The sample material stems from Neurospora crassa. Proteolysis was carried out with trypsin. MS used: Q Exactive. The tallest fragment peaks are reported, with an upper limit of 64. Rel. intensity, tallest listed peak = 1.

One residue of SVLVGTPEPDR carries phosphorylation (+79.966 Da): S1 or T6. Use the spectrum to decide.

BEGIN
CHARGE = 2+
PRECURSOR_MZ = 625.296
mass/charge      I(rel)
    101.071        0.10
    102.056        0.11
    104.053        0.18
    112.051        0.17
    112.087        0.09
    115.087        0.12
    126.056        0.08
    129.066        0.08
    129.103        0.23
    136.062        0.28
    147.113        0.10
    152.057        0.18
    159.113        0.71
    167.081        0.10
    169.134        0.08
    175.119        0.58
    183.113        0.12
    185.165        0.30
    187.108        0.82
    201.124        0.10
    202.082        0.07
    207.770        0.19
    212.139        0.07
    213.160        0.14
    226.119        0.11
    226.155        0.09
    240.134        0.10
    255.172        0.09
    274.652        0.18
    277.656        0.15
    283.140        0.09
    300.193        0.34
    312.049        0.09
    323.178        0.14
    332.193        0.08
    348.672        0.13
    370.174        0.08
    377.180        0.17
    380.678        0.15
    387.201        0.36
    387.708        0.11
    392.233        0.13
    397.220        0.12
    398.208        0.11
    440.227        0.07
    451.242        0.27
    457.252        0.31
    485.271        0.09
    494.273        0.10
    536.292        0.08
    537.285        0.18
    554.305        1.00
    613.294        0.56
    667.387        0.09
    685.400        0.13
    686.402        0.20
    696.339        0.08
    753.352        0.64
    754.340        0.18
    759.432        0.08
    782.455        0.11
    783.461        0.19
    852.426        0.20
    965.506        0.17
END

Agreement with b2 at 187.108 and b3 at 300.193 is found for T6 but not for S1. Answer: T6 (SVLVGT(ph)PEPDR).

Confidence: 99%
Labelled peaks: y1 (175.12), y3 (387.20), y5 (613.29), b2 (187.11), b3 (300.19), y3-NH3 (370.17), y6-H3PO4 (696.34), y6-H3PO4++ (348.67), y7-H3PO4 (753.35), y7-H3PO4++ (377.18), y8-H3PO4 (852.43), y9-H3PO4 (965.51), a2 (159.11), immonium E (102.06), immonium R-NH3 (112.09)